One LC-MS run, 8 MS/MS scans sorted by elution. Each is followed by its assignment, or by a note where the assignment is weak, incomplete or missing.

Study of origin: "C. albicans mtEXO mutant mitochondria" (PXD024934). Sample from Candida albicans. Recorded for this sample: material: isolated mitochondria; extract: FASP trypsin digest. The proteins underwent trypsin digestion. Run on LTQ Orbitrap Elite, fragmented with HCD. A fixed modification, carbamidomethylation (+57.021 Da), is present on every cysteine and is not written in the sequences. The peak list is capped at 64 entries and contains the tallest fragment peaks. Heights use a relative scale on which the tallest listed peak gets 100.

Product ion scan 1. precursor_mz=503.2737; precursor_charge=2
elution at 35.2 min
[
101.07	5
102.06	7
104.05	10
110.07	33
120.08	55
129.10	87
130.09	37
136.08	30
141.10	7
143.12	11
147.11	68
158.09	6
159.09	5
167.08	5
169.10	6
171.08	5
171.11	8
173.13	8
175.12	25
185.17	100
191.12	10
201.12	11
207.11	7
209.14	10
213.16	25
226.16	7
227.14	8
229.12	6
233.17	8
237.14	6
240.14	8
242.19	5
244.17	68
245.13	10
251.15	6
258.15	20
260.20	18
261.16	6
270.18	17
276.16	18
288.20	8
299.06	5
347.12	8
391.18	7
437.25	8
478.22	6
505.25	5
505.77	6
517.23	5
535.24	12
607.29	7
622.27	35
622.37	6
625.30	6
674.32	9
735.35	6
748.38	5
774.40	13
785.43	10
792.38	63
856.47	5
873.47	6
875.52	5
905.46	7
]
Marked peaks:
| m/z | ion |
|---|---|
| 147.11 | y1 |
| 276.16 | y2 |
| 391.18 | y3 |
| 478.22 | y4 |
| 535.24 | y5 |
| 622.27 | y6 |
| 735.35 | y7 |
| 792.38 | y8 |
| 905.46 | y9 |
| 213.16 | b2 |
| 270.18 | b3 |
| 129.10 | y1-H2O |
| 130.09 | y1-NH3 |
| 258.15 | y2-H2O |
| 517.23 | y5-H2O |
| 185.17 | a2 |
| 242.19 | a3 |
| 143.12 | IG-CO internal |
| 171.11 | IG internal |
| 173.13 | IS-CO internal |
| 201.12 | IS internal |
| 347.12 | SGSD internal |
| 102.06 | E immonium |
Assignment: VIGISGSDEK at M+1
Confidence in the match: 99%
Calculated monoisotopic mass: 1003.5186 Da
Cleavages seen: 9 of 9
Observed mass: 1004.533 Da (M+1 peak)
Residues the ladder does not order: none

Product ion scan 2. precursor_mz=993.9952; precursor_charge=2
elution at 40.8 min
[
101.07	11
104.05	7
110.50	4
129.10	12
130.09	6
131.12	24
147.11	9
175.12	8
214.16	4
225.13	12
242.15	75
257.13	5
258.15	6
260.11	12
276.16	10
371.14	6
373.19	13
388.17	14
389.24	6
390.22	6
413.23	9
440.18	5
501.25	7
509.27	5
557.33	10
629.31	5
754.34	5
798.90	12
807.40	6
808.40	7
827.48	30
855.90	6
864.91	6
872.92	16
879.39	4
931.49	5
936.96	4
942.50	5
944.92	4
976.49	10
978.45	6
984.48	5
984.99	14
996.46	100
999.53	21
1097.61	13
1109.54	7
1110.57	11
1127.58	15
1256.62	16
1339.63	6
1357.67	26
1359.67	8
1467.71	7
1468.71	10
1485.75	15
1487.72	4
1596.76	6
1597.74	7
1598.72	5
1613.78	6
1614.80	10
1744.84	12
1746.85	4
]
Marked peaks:
| m/z | ion |
|---|---|
| 147.11 | y1 |
| 276.16 | y2 |
| 389.24 | y3 |
| 557.33 | y5 |
| 827.48 | y7 |
| 942.50 | y8 |
| 999.53 | y9 |
| 1127.58 | y10 |
| 1256.62 | y11 |
| 1357.67 | y12 |
| 1485.75 | y13 |
| 1613.78 | y14 |
| 807.40 | y14(2+) |
| 1744.84 | y15 |
| 872.92 | y15(2+) |
| 936.96 | y16(2+) |
| 242.15 | b2 |
| 373.19 | b3 |
| 501.25 | b4 |
| 629.31 | b5 |
| 1597.74 | b14 |
| 129.10 | y1-H2O |
| 130.09 | y1-NH3 |
| 258.15 | y2-H2O |
| 1110.57 | y10-NH3 |
| 1467.71 | y13-H2O |
| 1468.71 | y13-NH3 |
| 1596.76 | y14-NH3 |
| 798.90 | y14-NH3(2+) |
| 225.13 | b2-NH3 |
| 214.16 | a2 |
| 984.48 | parent-H2O(2+) |
| 984.99 | parent-NH3(2+) |
| 257.13 | QQ internal |
| 260.11 | QM internal |
| 388.17 | QMQ internal |
| 101.07 | Q immonium |
| 104.05 | M immonium |
Assignment: LQMQQTEQGDNRPALEK at M+1
Confidence in the match: 99%
Calculated monoisotopic mass: 1984.9636 Da
Cleavages seen: 14 of 16
Observed mass: 1985.976 Da (M+1 peak)
Residues the ladder does not order: N11-R12, P13-A14

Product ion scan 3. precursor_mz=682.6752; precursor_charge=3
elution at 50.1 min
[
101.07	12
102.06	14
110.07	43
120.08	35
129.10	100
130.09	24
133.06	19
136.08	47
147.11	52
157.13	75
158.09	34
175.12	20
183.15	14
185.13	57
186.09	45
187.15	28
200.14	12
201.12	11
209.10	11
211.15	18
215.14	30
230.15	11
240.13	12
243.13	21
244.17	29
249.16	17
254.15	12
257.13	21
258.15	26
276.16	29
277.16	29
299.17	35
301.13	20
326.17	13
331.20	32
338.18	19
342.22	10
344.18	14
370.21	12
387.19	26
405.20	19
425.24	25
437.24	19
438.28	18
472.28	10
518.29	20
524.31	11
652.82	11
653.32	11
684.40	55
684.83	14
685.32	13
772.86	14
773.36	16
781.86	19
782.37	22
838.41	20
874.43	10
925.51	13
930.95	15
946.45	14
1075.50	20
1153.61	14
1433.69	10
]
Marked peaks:
| m/z | ion |
|---|---|
| 147.11 | y1 |
| 276.16 | y2 |
| 405.20 | y3 |
| 518.29 | y4 |
| 946.45 | y8 |
| 1075.50 | y9 |
| 652.82 | y11(2+) |
| 1433.69 | y12 |
| 781.86 | y13(2+) |
| 838.41 | y14(2+) |
| 930.95 | y16(2+) |
| 185.13 | b2 |
| 299.17 | b3 |
| 370.21 | b4 |
| 129.10 | y1-H2O |
| 130.09 | y1-NH3 |
| 258.15 | y2-H2O |
| 387.19 | y3-H2O |
| 772.86 | y13-H2O(2+) |
| 773.36 | y13-NH3(2+) |
| 157.13 | a2 |
| 342.22 | a4 |
| 257.13 | ANA internal |
| 102.06 | E immonium |
| 653.32 | y11(2+) isotope |
| 782.37 | y13(2+) isotope |
Assignment: LANALEETKENNAEIEEK at M+1
Confidence in the match: 99%
Calculated monoisotopic mass: 2043.9960 Da
Cleavages seen: 12 of 17
Observed mass: 2045.004 Da (M+1 peak)
Residues the ladder does not order: L1-A2, T8-K9, N11-E14

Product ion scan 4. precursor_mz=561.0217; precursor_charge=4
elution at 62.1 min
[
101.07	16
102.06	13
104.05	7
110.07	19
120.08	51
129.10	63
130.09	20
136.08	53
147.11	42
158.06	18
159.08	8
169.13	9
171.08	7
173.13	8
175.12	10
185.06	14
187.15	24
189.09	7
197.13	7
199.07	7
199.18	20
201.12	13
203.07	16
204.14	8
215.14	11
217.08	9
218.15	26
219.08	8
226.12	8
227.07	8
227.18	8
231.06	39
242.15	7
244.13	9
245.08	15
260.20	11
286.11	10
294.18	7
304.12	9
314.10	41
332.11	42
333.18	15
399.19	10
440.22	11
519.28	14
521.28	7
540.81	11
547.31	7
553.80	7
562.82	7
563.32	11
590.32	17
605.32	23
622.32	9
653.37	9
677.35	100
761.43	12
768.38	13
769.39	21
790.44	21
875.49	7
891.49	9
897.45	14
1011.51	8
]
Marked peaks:
| m/z | ion |
|---|---|
| 147.11 | y1 |
| 605.32 | y5 |
| 769.39 | y13(2+) |
| 217.08 | b2 |
| 129.10 | y1-H2O |
| 130.09 | y1-NH3 |
| 199.07 | b2-H2O |
| 189.09 | a2 |
| 102.06 | E immonium |
| 120.08 | F immonium |
Assignment: DTKEDNPNIAFEFNSENKK at M+1
Confidence in the match: 60%
Observed mass: 2240.058 Da (M+1 peak)

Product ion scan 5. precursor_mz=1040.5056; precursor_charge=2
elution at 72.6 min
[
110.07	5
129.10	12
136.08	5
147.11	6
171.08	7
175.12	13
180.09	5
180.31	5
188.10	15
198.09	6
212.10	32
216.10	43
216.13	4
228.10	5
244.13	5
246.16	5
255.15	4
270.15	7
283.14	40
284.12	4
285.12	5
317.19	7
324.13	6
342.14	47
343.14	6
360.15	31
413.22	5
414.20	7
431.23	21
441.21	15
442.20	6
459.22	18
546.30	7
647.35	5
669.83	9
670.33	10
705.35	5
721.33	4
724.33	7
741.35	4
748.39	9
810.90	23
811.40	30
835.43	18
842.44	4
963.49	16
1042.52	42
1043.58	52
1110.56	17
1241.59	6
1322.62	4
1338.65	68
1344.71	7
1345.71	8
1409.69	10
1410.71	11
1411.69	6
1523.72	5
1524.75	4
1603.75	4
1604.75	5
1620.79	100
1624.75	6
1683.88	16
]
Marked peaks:
| m/z | ion |
|---|---|
| 175.12 | y1 |
| 246.16 | y2 |
| 317.19 | y3 |
| 546.30 | y6 |
| 647.35 | y7 |
| 748.39 | y8 |
| 835.43 | y9 |
| 963.49 | y10 |
| 1110.56 | y11 |
| 1241.59 | y12 |
| 1338.65 | y13 |
| 669.83 | y13(2+) |
| 1409.69 | y14 |
| 705.35 | y14(2+) |
| 1523.72 | y15 |
| 1620.79 | y16 |
| 810.90 | y16(2+) |
| 216.10 | b2 |
| 360.15 | b4 |
| 459.22 | b5 |
| 741.35 | b8 |
| 1603.75 | y16-NH3 |
| 198.09 | b2-H2O |
| 285.12 | b3-H2O |
| 342.14 | b4-H2O |
| 441.21 | b5-H2O |
| 442.20 | b5-NH3 |
| 724.33 | b8-NH3 |
| 188.10 | a2 |
| 431.23 | a5 |
| 212.10 | PN internal |
| 244.13 | SGV internal |
| 283.14 | PNA internal |
| 670.33 | y13(2+) isotope |
| 811.40 | y16(2+) isotope |
| 1410.71 | y14 isotope |
| 1604.75 | y16-NH3 isotope |
Assignment: NTSGVPNAPMFQSTTGTAAAR at M+1
Confidence in the match: 99%
Calculated monoisotopic mass: 2077.9851 Da
Cleavages seen: 16 of 20
Observed mass: 2078.997 Da (M+1 peak)
Residues the ladder does not order: N1-T2, S3-G4, G16-A18

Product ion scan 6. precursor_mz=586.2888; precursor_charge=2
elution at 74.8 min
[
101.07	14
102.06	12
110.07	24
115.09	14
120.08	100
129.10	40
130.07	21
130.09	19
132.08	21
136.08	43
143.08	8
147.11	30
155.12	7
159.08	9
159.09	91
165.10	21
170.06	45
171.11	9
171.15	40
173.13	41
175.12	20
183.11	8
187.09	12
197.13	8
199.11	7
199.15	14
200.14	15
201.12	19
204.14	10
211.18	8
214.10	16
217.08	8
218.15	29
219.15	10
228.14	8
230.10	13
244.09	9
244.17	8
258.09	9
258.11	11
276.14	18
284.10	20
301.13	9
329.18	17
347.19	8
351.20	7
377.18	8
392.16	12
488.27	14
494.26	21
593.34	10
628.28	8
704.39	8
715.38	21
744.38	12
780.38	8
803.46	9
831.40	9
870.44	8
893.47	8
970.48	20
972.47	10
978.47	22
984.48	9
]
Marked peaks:
| m/z | ion |
|---|---|
| 147.11 | y1 |
| 218.15 | y2 |
| 347.19 | y3 |
| 494.26 | y4 |
| 593.34 | y5 |
| 870.44 | y7 |
| 984.48 | y8 |
| 301.13 | b2 |
| 129.10 | y1-H2O |
| 130.09 | y1-NH3 |
| 200.14 | y2-H2O |
| 201.12 | y2-NH3 |
| 329.18 | y3-H2O |
| 284.10 | b2-NH3 |
| 377.18 | NYV internal |
| 392.16 | NNY internal |
| 102.06 | E immonium |
| 120.08 | F immonium |
| 136.08 | Y immonium |
| 159.09 | W immonium |
Assignment: WNNYVFEAK at M+1
Confidence in the match: 99%
Calculated monoisotopic mass: 1169.5506 Da
Cleavages seen: 7 of 8
Observed mass: 1170.563 Da (M+1 peak)
Residues the ladder does not order: N3-Y4

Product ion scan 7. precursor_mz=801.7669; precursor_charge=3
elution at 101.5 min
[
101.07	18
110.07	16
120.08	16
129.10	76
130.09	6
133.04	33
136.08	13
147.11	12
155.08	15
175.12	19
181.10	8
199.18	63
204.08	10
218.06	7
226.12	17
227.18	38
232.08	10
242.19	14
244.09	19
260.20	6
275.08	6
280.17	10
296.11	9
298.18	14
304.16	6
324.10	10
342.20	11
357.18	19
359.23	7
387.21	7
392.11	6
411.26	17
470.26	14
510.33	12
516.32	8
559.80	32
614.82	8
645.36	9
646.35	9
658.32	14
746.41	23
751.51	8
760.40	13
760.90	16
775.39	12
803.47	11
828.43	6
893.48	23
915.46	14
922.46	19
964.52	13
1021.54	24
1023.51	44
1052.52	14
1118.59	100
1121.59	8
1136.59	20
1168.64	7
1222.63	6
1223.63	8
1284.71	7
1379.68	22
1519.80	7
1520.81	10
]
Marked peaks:
| m/z | ion |
|---|---|
| 175.12 | y1 |
| 516.32 | y4 |
| 645.36 | y5 |
| 746.41 | y6 |
| 893.48 | y7 |
| 964.52 | y8 |
| 1021.54 | y9 |
| 1118.59 | y10 |
| 559.80 | y10(2+) |
| 242.19 | b2 |
| 751.51 | b7 |
| 1284.71 | b12 |
| 614.82 | y11-H2O(2+) |
| 1136.59 | y21-NH3(2+) |
| 226.12 | PGA internal |
| 280.17 | PTV-H2O internal |
| 298.18 | PTV internal |
| 342.20 | EIV internal |
| 411.26 | PTVL internal |
| 510.33 | PTVLV internal |
| 101.07 | Q immonium |
| 120.08 | F immonium |
| 133.04 | C(cam) immonium |
Assignment: IKPTVLVGCSTQPGAFTEEIVR at M+1
Confidence in the match: 90%
Calculated monoisotopic mass: 2401.2675 Da
Cleavages seen: 10 of 21
Observed mass: 2402.279 Da (M+1 peak)
Residues the ladder does not order: I1-K2, P3-V7, G8-Q12, E19-V21

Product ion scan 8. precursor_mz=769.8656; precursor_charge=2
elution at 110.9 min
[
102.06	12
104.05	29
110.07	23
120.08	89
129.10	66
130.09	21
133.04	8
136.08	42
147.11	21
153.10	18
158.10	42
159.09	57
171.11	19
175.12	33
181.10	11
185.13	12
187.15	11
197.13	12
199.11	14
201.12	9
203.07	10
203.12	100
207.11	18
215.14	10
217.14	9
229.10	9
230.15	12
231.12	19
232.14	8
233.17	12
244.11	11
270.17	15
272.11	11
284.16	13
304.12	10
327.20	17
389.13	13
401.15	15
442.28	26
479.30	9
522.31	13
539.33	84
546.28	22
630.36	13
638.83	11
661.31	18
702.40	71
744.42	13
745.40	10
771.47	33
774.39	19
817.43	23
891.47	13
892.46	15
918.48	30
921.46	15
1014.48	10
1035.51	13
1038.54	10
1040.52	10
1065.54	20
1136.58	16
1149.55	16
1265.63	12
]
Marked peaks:
| m/z | ion |
|---|---|
| 175.12 | y1 |
| 546.28 | y4 |
| 661.31 | y5 |
| 774.39 | y6 |
| 921.46 | y7 |
| 1035.51 | y8 |
| 1149.55 | y9 |
| 110.07 | H immonium |
| 120.08 | F immonium |
| 159.09 | W immonium |
Assignment: TTWNNFIDSFHR at M+1
Confidence in the match: 95%
Calculated monoisotopic mass: 1536.7110 Da
Cleavages seen: 7 of 11
Observed mass: 1537.717 Da (M+1 peak)
Residues the ladder does not order: T1-W3, S9-H11